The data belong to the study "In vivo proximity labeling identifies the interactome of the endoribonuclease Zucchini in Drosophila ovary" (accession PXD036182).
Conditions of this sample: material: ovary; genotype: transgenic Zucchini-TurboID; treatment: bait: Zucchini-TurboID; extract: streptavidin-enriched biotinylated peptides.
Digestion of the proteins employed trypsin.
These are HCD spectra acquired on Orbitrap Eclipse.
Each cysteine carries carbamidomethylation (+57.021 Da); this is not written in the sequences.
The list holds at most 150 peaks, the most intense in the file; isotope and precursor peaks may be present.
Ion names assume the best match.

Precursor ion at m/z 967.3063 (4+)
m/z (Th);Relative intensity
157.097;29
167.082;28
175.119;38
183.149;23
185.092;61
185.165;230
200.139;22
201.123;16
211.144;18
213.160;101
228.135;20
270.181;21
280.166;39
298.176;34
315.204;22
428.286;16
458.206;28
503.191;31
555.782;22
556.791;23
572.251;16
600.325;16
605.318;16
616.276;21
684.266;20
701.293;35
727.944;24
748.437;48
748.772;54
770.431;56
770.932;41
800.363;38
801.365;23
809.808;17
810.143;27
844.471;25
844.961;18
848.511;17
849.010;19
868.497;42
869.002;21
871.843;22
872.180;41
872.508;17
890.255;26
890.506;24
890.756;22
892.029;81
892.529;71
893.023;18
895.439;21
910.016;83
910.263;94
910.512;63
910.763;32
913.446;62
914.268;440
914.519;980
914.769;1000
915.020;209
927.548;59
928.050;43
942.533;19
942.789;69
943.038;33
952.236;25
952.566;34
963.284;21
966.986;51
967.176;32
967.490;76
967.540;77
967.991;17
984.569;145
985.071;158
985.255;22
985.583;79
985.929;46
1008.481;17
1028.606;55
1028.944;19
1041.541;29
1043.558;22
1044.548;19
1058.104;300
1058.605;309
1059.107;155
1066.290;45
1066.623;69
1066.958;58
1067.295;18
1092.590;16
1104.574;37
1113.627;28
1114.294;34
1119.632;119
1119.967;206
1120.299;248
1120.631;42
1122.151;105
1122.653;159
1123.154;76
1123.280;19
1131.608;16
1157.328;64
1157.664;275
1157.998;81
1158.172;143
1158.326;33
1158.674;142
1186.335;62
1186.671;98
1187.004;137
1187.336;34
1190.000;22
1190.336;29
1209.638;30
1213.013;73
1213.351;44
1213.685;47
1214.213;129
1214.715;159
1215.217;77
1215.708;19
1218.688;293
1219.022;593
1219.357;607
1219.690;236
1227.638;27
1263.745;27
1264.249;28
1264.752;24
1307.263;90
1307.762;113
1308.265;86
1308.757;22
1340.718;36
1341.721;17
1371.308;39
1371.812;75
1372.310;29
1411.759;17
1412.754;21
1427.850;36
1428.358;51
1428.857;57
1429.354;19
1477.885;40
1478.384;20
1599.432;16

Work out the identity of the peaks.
{"914.769": "y32(4+) iso2", "914.519": "y32(4+) iso1", "1219.357": "y32(3+) iso2", "1219.022": "y32(3+) iso1", "914.268": "y32(4+)", "1058.605": "y18(2+) iso1", "1058.104": "y18(2+)", "1218.688": "y32(3+)", "1157.664": "y20(2+)", "1120.299": "y29(3+) iso2", "1219.690": "y32(3+) iso3", "185.165": "a2", "915.020": "y32(4+) iso3", "1119.967": "y29(3+) iso1", "1122.653": "y19(2+) iso1", "1214.715": "y21(2+) iso1", "985.071": "y17(2+) iso1", "1059.107": "y18(2+) iso2", "984.569": "y17(2+)", "1158.172": "y20(2+) iso1", "1158.674": "y20(2+) iso2", "1187.004": "y31(3+) iso2", "1214.213": "y21(2+)", "1119.632": "y29(3+)", "1307.762": "y23(2+) iso1", "1122.151": "y19(2+)", "213.160": "b2", "1186.671": "y31(3+) iso1", "1307.263": "y23(2+)", "1308.265": "y23(2+) iso2", "892.029": "y15(2+)", "1215.217": "y21(2+) iso2", "1123.154": "y19(2+) iso2", "1371.812": "y24(2+) iso1", "892.529": "y15(2+) iso1", "942.789": "y33(4+) iso1", "1066.623": "y28(3+) iso1", "1157.328": "y30(3+)", "1186.335": "y31(3+)", "913.446": "b8", "927.548": "y16(2+)", "1066.958": "y28(3+) iso2", "1428.857": "y25(2+) iso2", "748.772": "y19(3+) iso1", "1428.358": "y25(2+) iso1", "748.437": "y19(3+)", "1066.290": "y28(3+)", "928.050": "y16(2+) iso1", "1120.631": "y29(3+) iso3", "872.180": "y23(3+) iso1", "1371.308": "y24(2+)", "280.166": "int(LPS-H2O)", "175.119": "y1", "1340.718": "b12", "1427.850": "y25(2+)", "701.293": "int(PSICNE)", "1187.336": "y31(3+) iso3", "952.566": "y25(3+) iso1", "298.176": "int(LPS)", "943.038": "y33(4+) iso2", "503.191": "int(CNEV)", "1372.310": "y24(2+) iso2", "1264.249": "y22(2+) iso1", "458.206": "int(PSIC)", "1263.745": "y22(2+)", "810.143": "y21(3+) iso1", "952.236": "y25(3+)", "1264.752": "y22(2+) iso2", "727.944": "y12(2+)", "985.255": "y26(3+)", "871.843": "y23(3+)", "1308.757": "y23(2+) iso3", "315.204": "int(KSV)", "895.439": "b8-H2O", "1215.708": "y21(2+) iso3", "849.010": "y14(2+) iso1", "1429.354": "y25(2+) iso3", "942.533": "y33(4+)", "1067.295": "y28(3+) iso3", "872.508": "y23(3+) iso2", "809.808": "y21(3+)", "848.511": "y14(2+)", "1341.721": "b12 iso1", "572.251": "int(PSICN)", "428.286": "int(VLKS)"}

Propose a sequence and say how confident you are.
VLPSICNEVLKSVIAKFNASQLITQRQQVSLLIR [99%]